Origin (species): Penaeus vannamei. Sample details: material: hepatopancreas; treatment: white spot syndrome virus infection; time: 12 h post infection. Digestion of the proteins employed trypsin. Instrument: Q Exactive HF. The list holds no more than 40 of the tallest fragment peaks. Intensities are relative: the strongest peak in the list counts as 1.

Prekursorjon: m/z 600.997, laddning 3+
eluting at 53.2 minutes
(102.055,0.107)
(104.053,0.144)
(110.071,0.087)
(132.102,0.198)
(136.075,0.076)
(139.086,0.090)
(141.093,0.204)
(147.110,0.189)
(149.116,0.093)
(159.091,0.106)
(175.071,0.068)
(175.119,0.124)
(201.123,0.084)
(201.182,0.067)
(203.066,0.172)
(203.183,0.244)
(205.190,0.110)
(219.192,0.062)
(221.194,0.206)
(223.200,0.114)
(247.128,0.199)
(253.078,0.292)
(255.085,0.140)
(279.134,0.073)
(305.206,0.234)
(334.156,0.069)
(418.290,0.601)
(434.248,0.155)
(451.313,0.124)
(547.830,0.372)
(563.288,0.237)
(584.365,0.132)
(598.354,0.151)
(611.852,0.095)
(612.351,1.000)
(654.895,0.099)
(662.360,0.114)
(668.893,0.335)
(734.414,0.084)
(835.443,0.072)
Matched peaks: y1 +L 132.102, y2 +D 247.128, y3 +S 334.156, b1 +[iTRAQ8plex]-E 434.248, b2 +E 563.288, b3 +V 662.360, b4++ +K[iTRAQ8plex] 547.830, b5++ +E 612.351, b6++ +I 668.893, b7++ +M 734.414, b9++ +SD 835.443, int. SD-CO 175.071, int. SD 203.066, immonium E 102.055, immonium M 104.053
Shortlist:
1) [iTRAQ8plex]-EEVK[iTRAQ8plex]EIMSDL (0.99)
Explained intensity: 47%
Bonds covered: 9 of 9
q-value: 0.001
Residues the ladder does not order: none